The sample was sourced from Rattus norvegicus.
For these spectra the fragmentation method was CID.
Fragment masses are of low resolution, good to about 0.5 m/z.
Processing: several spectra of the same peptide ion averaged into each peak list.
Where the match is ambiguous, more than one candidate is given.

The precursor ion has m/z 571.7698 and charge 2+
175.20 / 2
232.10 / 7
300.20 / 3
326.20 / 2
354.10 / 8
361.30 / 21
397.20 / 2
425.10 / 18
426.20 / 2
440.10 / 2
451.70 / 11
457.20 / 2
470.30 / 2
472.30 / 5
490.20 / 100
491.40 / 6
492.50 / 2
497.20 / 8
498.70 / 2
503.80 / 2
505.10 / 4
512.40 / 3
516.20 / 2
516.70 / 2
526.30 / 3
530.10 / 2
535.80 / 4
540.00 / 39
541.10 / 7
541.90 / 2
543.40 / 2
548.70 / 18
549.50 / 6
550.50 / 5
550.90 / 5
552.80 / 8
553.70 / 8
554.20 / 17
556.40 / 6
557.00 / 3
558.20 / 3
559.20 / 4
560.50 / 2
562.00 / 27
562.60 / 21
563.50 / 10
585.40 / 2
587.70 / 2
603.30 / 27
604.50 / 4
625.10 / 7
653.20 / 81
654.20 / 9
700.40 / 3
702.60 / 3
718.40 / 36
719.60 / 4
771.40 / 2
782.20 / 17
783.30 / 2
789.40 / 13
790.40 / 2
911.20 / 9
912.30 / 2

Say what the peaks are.
175.20: y1 +R
232.10: y2 +G
361.30: y3 +E
490.20: y4 +E
603.30: y5 +I
718.40: y6 +D
789.40: y7 +A
451.70: y8^2+ +I
354.10: b3 +Q(-17.03)EI
425.10: b4 +A
540.00: b5 +D
653.20: b6 +I
782.20: b7 +E
911.20: b8 +E
700.40: y6-H2O
771.40: y7-H2O
326.20: a3
397.20: a4
562.60: prec-H2O^2+
426.20: b4 isotope
491.40: y4 isotope
541.10: b5 isotope
654.20: b6 isotope
719.60: y6 isotope
783.30: b7 isotope
790.40: y7 isotope
912.30: b8 isotope

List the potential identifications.
Q(-17.03)EIADIEEGR
Conf.: high, 99%

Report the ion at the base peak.
m/z 490.20 corresponds to y4, i.e. the last 4 residues (EEGR), charge 1+.

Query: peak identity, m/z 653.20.
m/z 653.20 is due to b6, that is, the first 6 residues (QEIADI), charge 1+.

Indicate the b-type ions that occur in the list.
b3, b4, b5, b6, b7 and b8.

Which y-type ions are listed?
y1, y2, y3, y4, y5, y6, y7 and y8.